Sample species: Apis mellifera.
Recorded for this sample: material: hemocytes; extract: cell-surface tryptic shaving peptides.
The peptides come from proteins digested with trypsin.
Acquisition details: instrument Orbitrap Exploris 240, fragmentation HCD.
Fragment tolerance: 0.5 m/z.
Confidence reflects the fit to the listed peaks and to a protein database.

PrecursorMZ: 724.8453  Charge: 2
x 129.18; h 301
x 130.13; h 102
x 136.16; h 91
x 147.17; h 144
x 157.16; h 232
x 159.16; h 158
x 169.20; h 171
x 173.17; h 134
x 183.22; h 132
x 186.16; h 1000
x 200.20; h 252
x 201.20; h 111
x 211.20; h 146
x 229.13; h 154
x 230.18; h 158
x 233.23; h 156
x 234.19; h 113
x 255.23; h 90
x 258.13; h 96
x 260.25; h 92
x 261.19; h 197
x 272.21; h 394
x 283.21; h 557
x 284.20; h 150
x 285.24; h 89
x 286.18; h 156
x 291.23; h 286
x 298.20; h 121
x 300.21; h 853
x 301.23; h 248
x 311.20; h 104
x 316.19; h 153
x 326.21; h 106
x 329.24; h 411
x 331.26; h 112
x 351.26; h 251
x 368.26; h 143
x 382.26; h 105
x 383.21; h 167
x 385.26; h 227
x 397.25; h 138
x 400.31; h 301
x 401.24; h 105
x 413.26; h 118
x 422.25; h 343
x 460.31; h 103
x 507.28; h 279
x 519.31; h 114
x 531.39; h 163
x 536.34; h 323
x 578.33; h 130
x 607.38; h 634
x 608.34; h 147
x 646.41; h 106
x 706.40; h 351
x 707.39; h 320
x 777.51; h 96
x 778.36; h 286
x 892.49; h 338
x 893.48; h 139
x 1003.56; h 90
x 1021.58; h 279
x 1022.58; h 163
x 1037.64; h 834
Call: VGDGVEWVANMGSK
Confidence: 99%
Other contenders: nothing close
Mods: none | Elemental formula: C62H97N17O21S | Calculated mass: 1447.6766 Da | Precursor error: -0.4 ppm | Cleavages seen: 12 of 13 | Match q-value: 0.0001 | Protein: Apolipoprotein D (LOC409278, A0A7M7R3H9) | Neutral mass: 1447.676 Da
Peak assignments:
x 129.18; h 301; annotation a2
x 130.13; h 102; annotation ?
x 136.16; h 91; annotation ?
x 147.17; h 144; annotation y1
x 157.16; h 232; annotation b2
x 159.16; h 158; annotation Imm-W
x 169.20; h 171; annotation ?
x 173.17; h 134; annotation ?
x 183.22; h 132; annotation ?
x 186.16; h 1000; annotation ?
x 200.20; h 252; annotation ?
x 201.20; h 111; annotation ?
x 211.20; h 146; annotation ?
x 229.13; h 154; annotation ?
x 230.18; h 158; annotation ?
x 233.23; h 156; annotation ?
x 234.19; h 113; annotation y2
x 255.23; h 90; annotation ?
x 258.13; h 96; annotation ?
x 260.25; h 92; annotation ?
x 261.19; h 197; annotation ?
x 272.21; h 394; annotation b3
x 283.21; h 557; annotation ?
x 284.20; h 150; annotation ?
x 285.24; h 89; annotation ?
x 286.18; h 156; annotation ?
x 291.23; h 286; annotation y3
x 298.20; h 121; annotation ?
x 300.21; h 853; annotation ?
x 301.23; h 248; annotation ?
x 311.20; h 104; annotation b4-H2O
x 316.19; h 153; annotation ?
x 326.21; h 106; annotation ?
x 329.24; h 411; annotation b4
x 331.26; h 112; annotation ?
x 351.26; h 251; annotation ?
x 368.26; h 143; annotation ?
x 382.26; h 105; annotation ?
x 383.21; h 167; annotation ?
x 385.26; h 227; annotation ?
x 397.25; h 138; annotation ?
x 400.31; h 301; annotation a5
x 401.24; h 105; annotation ?
x 413.26; h 118; annotation ?
x 422.25; h 343; annotation y4
x 460.31; h 103; annotation ?
x 507.28; h 279; annotation ?
x 519.31; h 114; annotation y5-NH3
x 531.39; h 163; annotation ?
x 536.34; h 323; annotation y5
x 578.33; h 130; annotation ?
x 607.38; h 634; annotation y6
x 608.34; h 147; annotation y6 isotope
x 646.41; h 106; annotation ?
x 706.40; h 351; annotation y7
x 707.39; h 320; annotation ?
x 777.51; h 96; annotation ?
x 778.36; h 286; annotation ?
x 892.49; h 338; annotation y8
x 893.48; h 139; annotation y8 isotope
x 1003.56; h 90; annotation y9-H2O
x 1021.58; h 279; annotation y9
x 1022.58; h 163; annotation y9 isotope
x 1037.64; h 834; annotation ?